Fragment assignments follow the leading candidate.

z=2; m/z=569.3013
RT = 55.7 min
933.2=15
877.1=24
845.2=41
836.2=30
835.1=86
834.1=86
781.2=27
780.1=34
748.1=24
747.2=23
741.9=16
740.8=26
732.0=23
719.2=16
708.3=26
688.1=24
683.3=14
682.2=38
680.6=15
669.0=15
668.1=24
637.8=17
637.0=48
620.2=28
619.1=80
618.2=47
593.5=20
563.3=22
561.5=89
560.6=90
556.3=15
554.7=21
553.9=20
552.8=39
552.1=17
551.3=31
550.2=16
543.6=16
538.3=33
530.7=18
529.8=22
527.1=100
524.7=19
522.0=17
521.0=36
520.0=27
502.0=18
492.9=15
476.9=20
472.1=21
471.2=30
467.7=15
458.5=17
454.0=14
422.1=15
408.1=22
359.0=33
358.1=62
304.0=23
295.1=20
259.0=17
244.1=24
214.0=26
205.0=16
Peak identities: b2 at 205.0, y2 at 244.1, b3 at 304.0, y3 at 358.1, y4 at 471.2, b5-H2O at 502.0, b5 at 520.0, y5 at 618.2, b7 at 780.1, y7 at 834.1, y8 at 933.2
First choice: FGVTDFINPK
Confidence: toss-up, 45%
Alternative assignments: FGVTDFLNPK, toss-up, 45%
I/L variants: identical fragment masses.

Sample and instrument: Enzyme used for proteolysis: trypsin. Ions fragmented via CID. Expect fragment mass errors of up to 0.5 m/z.